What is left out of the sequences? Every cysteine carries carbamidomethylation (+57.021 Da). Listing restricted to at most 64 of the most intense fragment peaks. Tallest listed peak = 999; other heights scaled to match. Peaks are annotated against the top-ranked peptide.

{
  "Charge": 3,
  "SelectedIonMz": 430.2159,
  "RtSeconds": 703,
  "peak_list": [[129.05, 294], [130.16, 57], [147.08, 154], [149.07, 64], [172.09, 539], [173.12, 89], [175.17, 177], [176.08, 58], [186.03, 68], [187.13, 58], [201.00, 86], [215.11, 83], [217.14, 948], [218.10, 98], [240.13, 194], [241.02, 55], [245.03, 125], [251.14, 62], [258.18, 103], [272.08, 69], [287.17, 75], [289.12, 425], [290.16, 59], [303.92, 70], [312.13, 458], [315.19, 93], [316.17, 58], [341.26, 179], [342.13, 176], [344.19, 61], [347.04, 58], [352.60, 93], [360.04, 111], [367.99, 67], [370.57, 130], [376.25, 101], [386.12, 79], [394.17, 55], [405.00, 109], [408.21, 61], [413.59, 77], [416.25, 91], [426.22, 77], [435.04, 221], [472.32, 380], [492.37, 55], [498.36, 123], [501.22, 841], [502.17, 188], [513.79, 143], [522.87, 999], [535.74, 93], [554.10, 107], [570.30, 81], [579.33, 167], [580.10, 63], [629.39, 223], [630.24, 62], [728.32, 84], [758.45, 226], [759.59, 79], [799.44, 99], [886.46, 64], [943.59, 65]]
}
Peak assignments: y1 +R 175.17; y3 +GG 289.12; y5 +PD 501.22; y5++ 251.14; y6 +K 629.39; y7 +E 758.45; y8 +Q 886.46; y9 +G 943.59; y9++ 472.32; y10++ +T 522.87; y11++ +I 579.33; b2 +MI 245.03; y2-NH3 215.11; y3-NH3 272.08; y10-H2O++ 513.79; y11-H2O++ 570.30; a2 217.14; y6++ or y9+++ 315.19; y5 M+1 502.17; y6 M+1 630.24; y7 M+1 759.59
Peptide: MITGQEKPDGGR
Chance of being right: 99%
Molecular formula: C52H89N17O19S | Monoisotopic mass: 1287.6241 Da | Share of listed intensity explained: 52% | Cleavages seen: 9 of 11 | Protein match: Energy-dependent translational throttle protein EttA (ettA, A0A1S1P0Y7)

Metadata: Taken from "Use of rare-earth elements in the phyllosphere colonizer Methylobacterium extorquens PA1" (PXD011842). The sample originates from Methylorubrum extorquens PA1. Cells lysed in 8 M urea by sonication, reduced with TCEP, alkylated with iodoacetamide, trypsin-digested, C18-desalted; nanoLC on a 50 cm EASY-Spray C18 column, Orbitrap Fusion DDA top-speed with HCD and ion-trap MS2. Sample details: strain: PA1; material: bacterial cells. Digestion: trypsin. Instrument = Orbitrap Fusion; fragmentation = HCD. Fragment masses are of low resolution, good to about 0.5 m/z.